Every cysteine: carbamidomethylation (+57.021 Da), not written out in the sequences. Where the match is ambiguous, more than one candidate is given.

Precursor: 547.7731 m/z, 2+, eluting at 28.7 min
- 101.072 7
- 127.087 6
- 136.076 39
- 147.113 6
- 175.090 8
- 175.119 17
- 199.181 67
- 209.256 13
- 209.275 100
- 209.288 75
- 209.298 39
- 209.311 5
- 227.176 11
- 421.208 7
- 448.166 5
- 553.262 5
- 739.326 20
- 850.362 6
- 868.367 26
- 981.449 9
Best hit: LLEDADQYK
Estimated confidence: firm
Modified residues: none
Molecular formula: C48H75N11O18
Error: +2.3 ppm
Share of listed intensity explained: 43%
Bond coverage: 5 of 8
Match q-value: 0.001
Precursor neutral mass: 1093.532 Da
Fragment assignments:
101.072,Imm-Q
136.076,Imm-Y
147.113,y1+
199.181,a2+
227.176,b2+
421.208,y3-NH3+
553.262,y4+
739.326,y6+
850.362,y7-H2O+
868.367,y7+
981.449,y8+

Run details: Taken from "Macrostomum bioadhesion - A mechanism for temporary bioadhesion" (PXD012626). The sample was obtained from Macrostomum lignano. Proteins were subjected to digestion with trypsin. MS/MS on Q Exactive, fragmentation by HCD.